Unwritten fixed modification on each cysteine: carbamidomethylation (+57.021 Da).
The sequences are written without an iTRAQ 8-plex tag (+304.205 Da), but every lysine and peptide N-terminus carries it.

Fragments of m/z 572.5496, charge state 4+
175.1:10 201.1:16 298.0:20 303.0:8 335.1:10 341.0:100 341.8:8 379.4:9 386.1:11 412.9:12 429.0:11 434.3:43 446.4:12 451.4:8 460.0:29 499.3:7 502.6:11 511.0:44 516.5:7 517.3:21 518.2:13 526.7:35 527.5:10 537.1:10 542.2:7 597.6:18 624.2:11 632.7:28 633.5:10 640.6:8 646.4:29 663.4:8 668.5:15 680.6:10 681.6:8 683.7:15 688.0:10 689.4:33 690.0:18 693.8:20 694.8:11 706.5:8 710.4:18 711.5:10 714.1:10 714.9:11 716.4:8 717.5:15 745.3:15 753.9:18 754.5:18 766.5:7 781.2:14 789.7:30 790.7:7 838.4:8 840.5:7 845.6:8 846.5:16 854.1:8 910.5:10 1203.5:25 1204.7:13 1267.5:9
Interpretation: EM(ox)EAELEDERKQR
Match probability: 0.99
Also possible: none close
Modifications: oxidation on M2
Calculated mass: 2286.1735 Da
Backbone bonds with an ion: 10 of 12
Peak assignments:
y1	175.1
y2	303.0
y6+++	379.4
b1	434.3
y4++	446.4
y5++	511.0
y10+++	526.7
y8-H2O++	680.6
y8++	689.4
b3	710.4
b3 isotope	711.5
y3-H2O	717.5
y9++	753.9
y10++	789.7
y11++	854.1
b5	910.5
b8	1267.5

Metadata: The material is from Rattus rattus. The protease used was trypsin. The measurements used LTQ Orbitrap Velos as the mass spectrometer and CID for fragmentation. Low-resolution MS/MS; allow 0.5 m/z on fragment masses.